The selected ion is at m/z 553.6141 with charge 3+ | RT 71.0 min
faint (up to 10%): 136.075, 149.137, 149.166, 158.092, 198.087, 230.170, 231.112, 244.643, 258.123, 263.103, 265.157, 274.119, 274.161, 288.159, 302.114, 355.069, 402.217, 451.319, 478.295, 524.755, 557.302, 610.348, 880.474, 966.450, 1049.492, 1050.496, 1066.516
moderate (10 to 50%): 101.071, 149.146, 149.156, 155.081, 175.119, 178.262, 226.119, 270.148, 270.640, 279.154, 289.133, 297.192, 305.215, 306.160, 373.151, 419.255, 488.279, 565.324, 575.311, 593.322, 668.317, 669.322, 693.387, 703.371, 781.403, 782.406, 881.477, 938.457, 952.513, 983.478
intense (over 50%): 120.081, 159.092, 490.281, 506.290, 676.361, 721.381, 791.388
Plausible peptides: {"[+304.2071]-NSSQFDWALMR": "99%"}
Modified residues: a TMTpro tag on the N-terminus
Formula: C67[13C]7H112N18[15N]2O21S
Share of listed intensity explained: 68%
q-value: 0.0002
Protein: Leucine-rich PPR motif-containing protein, mitochondrial (Lrpprc, Q6PB66)
Location: 78-88
Measured neutral mass: 1657.820 Da
Stretches of unproven order: A8-L9
Fragment matches:
101.071,imm Q
120.081,imm F
158.092,y1-17
159.092,imm W
175.119,y1
258.123,internal-WA
263.103,internal-FD
274.119,internal-DW-28
289.133,y2-17
302.114,internal-DW
305.215,cleaved tag
306.160,y2
373.151,internal-DWA
402.217,y3-17
419.255,b1
478.295,a2
488.279,b2-18
490.281,y4
506.290,b2
524.755,y8-18^2+
565.324,a3
575.311,b3-18
593.322,b3
676.361,y5
693.387,a4
703.371,b4-18
721.381,b4
791.388,y6
938.457,y7
966.450,b6-17
983.478,b6
1049.492,y8-17
1050.496,y8-17 M+1
1066.516,y8

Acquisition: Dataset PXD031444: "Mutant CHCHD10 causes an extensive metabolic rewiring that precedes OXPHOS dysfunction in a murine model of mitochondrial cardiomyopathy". The sample derives from Mus musculus. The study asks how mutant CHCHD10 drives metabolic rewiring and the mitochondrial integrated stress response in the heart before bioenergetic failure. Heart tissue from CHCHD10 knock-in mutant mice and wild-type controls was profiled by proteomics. Conditions of this sample: material: heart. The proteins were cleaved with trypsin. The spectra come from Orbitrap Fusion Lumos, and fragmentation was by HCD.